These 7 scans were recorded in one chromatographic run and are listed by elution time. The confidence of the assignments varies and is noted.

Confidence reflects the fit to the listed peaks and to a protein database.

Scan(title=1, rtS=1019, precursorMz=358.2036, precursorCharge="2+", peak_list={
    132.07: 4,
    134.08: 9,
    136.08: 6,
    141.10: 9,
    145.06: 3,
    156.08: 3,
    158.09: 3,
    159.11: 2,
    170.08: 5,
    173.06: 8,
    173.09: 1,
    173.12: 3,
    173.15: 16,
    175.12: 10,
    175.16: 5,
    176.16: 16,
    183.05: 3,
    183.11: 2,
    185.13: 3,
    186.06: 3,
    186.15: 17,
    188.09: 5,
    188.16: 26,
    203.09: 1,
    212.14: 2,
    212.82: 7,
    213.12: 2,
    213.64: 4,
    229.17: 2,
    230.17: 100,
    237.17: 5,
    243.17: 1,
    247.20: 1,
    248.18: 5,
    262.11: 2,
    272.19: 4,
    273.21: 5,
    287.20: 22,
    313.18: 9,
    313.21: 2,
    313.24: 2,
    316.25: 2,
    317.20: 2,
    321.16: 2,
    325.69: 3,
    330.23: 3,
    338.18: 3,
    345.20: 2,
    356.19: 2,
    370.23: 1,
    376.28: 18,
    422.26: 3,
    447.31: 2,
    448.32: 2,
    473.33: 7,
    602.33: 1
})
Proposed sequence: no peptide assigned
Precursor neutral mass: 714.393 Da

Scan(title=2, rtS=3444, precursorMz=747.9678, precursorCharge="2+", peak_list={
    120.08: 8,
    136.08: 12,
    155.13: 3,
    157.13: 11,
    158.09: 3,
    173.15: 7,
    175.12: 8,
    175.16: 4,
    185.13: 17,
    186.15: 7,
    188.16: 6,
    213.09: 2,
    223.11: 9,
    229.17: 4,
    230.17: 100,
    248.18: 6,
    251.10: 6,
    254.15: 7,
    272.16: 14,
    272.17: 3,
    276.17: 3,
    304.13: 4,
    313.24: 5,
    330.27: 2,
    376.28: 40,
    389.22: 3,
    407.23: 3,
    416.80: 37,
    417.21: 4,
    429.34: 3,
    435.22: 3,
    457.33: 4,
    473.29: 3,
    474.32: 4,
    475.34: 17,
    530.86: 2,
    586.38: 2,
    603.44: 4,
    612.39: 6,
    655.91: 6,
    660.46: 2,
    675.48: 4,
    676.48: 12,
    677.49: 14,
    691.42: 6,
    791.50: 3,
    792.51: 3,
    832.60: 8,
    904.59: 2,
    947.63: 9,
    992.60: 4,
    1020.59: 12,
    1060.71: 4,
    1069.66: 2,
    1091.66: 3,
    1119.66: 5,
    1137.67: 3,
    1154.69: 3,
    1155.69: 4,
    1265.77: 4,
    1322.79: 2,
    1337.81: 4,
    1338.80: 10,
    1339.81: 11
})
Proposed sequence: unknown
Precursor neutral mass: 1493.921 Da

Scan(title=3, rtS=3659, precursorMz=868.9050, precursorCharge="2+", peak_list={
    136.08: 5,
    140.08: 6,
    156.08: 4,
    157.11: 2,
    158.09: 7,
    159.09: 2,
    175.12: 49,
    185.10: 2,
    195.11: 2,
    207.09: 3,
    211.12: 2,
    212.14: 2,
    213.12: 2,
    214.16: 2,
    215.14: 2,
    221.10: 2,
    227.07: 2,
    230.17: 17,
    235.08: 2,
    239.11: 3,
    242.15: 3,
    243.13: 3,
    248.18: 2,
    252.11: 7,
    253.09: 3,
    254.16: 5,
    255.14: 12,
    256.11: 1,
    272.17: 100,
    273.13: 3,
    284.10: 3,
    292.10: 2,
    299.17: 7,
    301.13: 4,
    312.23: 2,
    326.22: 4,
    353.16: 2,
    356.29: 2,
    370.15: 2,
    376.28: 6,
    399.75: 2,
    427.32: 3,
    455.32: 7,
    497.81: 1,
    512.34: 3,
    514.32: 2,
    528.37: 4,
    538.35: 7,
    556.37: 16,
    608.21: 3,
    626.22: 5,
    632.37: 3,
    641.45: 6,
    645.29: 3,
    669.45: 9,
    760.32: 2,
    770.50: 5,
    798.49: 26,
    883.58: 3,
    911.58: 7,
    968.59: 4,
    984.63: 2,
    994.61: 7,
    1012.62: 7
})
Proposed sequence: unidentified
Precursor neutral mass: 1735.795 Da

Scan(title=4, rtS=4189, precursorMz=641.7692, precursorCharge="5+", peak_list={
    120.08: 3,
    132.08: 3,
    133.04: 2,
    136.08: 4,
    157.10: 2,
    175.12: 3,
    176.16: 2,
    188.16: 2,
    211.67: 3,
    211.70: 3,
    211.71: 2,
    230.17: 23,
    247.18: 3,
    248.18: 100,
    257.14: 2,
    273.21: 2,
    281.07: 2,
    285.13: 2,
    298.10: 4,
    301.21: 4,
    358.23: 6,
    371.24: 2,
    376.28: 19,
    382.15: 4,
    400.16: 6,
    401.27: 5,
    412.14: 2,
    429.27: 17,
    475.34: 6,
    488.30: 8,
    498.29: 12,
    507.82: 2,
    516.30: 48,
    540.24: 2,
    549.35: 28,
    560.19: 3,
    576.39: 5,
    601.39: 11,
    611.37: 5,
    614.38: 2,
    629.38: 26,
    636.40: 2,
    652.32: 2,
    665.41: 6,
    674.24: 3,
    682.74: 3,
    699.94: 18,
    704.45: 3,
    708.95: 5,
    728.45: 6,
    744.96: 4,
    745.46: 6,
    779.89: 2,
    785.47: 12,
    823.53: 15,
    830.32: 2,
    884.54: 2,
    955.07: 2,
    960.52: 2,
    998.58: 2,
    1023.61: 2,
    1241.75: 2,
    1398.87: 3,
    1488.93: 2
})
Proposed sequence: no peptide assigned
Precursor neutral mass: 3203.810 Da

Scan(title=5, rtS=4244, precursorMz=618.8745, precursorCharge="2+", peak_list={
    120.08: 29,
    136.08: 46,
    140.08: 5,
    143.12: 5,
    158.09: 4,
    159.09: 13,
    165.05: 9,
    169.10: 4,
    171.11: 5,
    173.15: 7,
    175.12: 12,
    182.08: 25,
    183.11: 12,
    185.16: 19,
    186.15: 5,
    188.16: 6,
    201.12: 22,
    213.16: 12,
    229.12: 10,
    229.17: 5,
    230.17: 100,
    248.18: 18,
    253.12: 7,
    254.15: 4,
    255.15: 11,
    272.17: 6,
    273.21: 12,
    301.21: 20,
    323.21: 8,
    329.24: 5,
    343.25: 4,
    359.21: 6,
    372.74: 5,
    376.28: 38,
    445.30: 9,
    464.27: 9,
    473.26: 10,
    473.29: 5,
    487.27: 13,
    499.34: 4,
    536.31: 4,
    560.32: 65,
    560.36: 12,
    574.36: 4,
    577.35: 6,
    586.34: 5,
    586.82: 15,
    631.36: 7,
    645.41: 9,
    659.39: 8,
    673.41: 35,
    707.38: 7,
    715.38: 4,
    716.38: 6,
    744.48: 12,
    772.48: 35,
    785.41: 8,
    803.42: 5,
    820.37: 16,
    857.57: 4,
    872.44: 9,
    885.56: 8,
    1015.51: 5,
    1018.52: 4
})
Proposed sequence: unknown
Precursor neutral mass: 1235.734 Da

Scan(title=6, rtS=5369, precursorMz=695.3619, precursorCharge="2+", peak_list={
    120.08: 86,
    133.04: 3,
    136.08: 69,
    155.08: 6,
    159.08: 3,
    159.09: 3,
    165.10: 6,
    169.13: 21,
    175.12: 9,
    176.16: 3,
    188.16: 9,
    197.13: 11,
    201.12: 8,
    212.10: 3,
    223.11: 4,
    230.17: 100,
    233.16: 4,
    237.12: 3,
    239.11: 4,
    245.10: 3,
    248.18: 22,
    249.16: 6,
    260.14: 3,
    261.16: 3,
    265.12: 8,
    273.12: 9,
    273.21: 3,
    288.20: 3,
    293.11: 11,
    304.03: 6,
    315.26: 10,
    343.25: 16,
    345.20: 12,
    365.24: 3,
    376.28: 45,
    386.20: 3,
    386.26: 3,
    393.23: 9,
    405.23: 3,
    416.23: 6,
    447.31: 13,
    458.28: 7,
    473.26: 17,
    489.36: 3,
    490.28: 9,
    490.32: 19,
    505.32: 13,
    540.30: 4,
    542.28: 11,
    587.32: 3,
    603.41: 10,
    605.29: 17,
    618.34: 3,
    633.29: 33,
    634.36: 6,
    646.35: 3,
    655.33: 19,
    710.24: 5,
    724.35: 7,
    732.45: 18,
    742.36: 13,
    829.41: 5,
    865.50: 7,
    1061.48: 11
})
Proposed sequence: none found
Precursor neutral mass: 1388.709 Da

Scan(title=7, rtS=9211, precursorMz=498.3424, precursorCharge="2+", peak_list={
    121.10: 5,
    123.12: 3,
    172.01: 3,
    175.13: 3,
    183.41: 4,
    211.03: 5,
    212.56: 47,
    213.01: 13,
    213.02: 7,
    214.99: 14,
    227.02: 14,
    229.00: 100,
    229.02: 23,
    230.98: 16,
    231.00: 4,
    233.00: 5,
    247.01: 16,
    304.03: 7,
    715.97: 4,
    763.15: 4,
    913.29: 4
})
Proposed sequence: unknown
Precursor neutral mass: 994.670 Da

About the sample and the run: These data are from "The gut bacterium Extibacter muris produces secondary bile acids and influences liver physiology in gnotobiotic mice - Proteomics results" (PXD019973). The biological source of the sample is Mus musculus. Sample conditions: material: liver. Protein digestion was performed with trypsin. Instrument: Q Exactive HF.